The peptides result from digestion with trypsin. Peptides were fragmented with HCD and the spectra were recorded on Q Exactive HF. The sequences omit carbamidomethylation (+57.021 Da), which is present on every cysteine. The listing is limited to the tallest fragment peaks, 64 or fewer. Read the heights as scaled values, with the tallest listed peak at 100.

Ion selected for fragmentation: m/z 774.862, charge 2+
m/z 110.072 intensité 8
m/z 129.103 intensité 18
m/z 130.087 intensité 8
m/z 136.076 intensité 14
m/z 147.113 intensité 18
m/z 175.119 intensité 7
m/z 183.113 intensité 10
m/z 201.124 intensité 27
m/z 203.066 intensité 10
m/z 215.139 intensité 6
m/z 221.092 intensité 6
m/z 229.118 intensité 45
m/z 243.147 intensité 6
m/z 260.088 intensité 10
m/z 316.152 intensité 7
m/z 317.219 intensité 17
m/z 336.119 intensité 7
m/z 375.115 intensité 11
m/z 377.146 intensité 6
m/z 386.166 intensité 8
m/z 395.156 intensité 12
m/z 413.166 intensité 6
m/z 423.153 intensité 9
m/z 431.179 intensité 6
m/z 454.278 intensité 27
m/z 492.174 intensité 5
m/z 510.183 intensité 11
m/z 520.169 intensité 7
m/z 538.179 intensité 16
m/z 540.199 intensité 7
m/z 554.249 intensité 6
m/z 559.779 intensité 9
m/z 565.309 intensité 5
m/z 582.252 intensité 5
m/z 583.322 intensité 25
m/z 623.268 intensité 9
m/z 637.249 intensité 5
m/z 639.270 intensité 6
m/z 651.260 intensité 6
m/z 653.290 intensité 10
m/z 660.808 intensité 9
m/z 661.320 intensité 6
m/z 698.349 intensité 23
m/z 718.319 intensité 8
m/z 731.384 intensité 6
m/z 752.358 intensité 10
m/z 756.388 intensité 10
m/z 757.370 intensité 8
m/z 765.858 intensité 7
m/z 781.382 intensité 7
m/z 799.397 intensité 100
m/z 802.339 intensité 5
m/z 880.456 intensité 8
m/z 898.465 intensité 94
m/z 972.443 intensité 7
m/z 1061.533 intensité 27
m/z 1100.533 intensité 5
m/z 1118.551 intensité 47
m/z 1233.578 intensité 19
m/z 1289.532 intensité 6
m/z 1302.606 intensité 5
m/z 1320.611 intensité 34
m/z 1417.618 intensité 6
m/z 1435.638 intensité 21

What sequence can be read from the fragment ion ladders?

With m/z 774.862 and charge 2+, the precursor has a neutral mass of 1547.709 Da.

y ladder as read from the C-terminus, with water plus a proton (19.018) as the base:
y1 147.113: +128.095 = K
y3 317.219: +170.106 = a gap that could be A + V, or G + L/I
y4 454.278: +137.059 = H
y5 583.322: +129.044 = E
y6 698.349: +115.027 = D
y7 799.397: +101.048 = T
y8 898.465: +99.068 = V
y9 1061.533: +163.068 = Y
y10 1118.551: +57.018 = G
y11 1233.578: +115.027 = D
y12 1320.611: +87.033 = S
y13 1435.638: +115.027 = D
From: last y ion; to: whole peptide (MH+); difference: 113.08 = L/I

b ions read from the N-terminal end; the starting point is a proton (1.007):
b2 229.118: +228.111 = a gap that could be D + L/I, or E + V, or M + P
b3 316.152: +87.034 = S
b4 431.179: +115.027 = D
b6 651.260: +220.081 = a gap that could be G + Y
b? 1289.532: +638.272 = an open gap
Delta (MH+ - H2O - last b): 241.17 = a gap that could be K + L/I

From b 1289.532, y 317.219 and the neutral mass: 57.03 = G
From b 1289.532, y 147.113 and the neutral mass: 113.08 = L/I

Assigned peptide IDSDGYVTDEHGIK, theoretical mass 1547.710 Da. The masses do not tell L from I, so that choice is not read from the ladders.

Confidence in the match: very high
Matched peaks: 799.397: y(7); 898.465: y(8); 1118.551: y(10); 229.118: b(2); 1320.611: y(12); 201.124: a(2); 454.278: y(4); 1061.533: y(9); 583.322: y(5); 698.349: y(6); 1435.638: y(13); 1233.578: y(11); 129.103: y(1)-H2O; 147.113: y(1); 317.219: y(3); 136.076: Imm-Y; 375.115: int(DSDG); 203.066: int(DS); 260.088: int(SDG); 623.268: a(6); 423.153: int(SDGY); 660.808: y(12)^2; 559.779: y(10)^2; 718.319: y(13)^2; 110.072: Imm-H; 130.087: y(1)-NH3; 880.456: y(8)-H2O; 336.119: int(DGY); 316.152: b(3); 765.858: prec-H2O^2; 781.382: y(7)-H2O; 431.179: b(4); 413.166: b(4)-H2O; 1289.532: b(12); 1417.618: y(13)-H2O; 651.260: b(6); 221.092: int(GY); 565.309: y(5)-H2O; 1100.533: y(10)-H2O; 1302.606: y(12)-H2O